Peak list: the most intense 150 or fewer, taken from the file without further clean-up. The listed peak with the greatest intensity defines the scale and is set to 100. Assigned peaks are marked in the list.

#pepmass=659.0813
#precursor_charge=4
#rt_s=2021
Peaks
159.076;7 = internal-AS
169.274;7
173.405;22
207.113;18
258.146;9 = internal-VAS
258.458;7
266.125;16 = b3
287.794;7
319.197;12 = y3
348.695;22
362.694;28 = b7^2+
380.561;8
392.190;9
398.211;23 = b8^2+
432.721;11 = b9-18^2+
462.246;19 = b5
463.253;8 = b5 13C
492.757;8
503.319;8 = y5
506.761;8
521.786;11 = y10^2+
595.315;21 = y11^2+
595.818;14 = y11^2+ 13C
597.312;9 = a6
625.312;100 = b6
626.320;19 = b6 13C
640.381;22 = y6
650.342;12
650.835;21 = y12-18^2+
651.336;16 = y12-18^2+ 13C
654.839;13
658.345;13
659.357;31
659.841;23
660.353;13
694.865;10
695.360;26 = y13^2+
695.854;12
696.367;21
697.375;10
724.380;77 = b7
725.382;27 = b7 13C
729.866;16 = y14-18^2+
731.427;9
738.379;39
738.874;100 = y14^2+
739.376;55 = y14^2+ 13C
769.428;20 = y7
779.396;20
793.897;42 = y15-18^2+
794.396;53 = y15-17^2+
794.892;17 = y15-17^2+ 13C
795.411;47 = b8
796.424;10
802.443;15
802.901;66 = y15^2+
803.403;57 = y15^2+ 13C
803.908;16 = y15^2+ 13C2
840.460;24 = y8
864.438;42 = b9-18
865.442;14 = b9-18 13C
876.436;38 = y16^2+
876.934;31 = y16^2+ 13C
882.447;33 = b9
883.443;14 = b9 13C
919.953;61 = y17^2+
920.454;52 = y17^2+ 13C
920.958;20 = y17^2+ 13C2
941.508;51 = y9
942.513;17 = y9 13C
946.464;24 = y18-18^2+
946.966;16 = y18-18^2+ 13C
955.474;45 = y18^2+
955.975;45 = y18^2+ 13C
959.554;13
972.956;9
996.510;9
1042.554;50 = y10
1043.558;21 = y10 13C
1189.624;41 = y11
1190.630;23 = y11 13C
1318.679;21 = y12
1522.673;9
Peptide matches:
1) GHAPVYVASFQSAQ(deam)FTTAQ(deam)HALTAK	moderate, 65%
2) GHAPVYVASFQ(deam)SAQFTTAQ(deam)HALTAK	very low, 35%
Same sequence; the site is what is uncertain.

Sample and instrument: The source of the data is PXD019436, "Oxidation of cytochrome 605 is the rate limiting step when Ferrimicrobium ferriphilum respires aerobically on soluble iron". Sample species: Ferrimicrobium acidiphilum DSM 19497. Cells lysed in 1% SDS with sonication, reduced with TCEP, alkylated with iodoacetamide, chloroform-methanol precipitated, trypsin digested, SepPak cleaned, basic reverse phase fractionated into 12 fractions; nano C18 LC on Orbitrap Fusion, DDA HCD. Recorded for this sample: strain: DSM 19497; material: cells. The protease here was trypsin. Spectra from Orbitrap Fusion, fragmentation method HCD.